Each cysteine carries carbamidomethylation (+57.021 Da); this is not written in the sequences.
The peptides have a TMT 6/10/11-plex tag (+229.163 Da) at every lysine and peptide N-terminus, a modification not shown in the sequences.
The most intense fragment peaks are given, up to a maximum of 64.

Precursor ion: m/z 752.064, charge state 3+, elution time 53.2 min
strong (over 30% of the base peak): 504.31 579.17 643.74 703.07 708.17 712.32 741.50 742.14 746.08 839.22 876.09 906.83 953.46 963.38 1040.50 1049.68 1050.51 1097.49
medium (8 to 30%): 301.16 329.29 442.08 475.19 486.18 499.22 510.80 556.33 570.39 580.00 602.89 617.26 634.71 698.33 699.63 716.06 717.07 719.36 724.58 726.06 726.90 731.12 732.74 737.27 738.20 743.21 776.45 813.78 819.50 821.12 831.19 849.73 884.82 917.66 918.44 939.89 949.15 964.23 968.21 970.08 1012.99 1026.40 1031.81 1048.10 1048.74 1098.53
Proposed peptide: VLGGPGEEEGIRQPWASSR
Conf.: firm
Next best: none close
Modifications: only the fixed ones
Calculated mass: 2253.1705 Da
Share of listed intensity explained: 48%
Bond coverage: 12 of 18
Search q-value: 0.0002
Protein: Nck-associated protein 5-like (Nckap5l, Q6GQX2)
Residues: 256-274
Organism: Mus musculus
Neutral mass: 2253.170 Da
Order not shown by the fragments: P5-E7, G10-R12, P14-W15
Peak assignments:
- b_2, 442.08
- b_3, 499.22
- b_4, 556.33
- y_10^2+, 579.17
- y_11^2+, 643.74
- y_6, 703.07
- y_12^2+, 708.17
- b_12^2+, 712.32
- prec-H2O^3+, 746.08
- b_13^2+, 776.45
- y_7, 831.19
- b_7, 839.22
- y_15^2+, 849.73
- y_17^2+, 906.83
- b_15^2+, 917.66
- b_16^2+, 953.46
- y_18^2+, 963.38
- b_8, 968.21
- b_18^2+, 1040.50
- b_9, 1097.49
- b_9 iso1, 1098.53

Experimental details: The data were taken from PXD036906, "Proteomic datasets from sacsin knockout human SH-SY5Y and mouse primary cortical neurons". Material from Mus musculus was analysed. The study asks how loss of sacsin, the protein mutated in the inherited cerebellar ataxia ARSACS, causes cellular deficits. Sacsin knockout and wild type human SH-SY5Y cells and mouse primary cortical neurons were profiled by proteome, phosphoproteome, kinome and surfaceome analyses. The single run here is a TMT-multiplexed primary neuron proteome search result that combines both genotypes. enzyme=trypsin. Precursor fragmentation: CID. The fragment scans are low resolution (about ±0.5 m/z).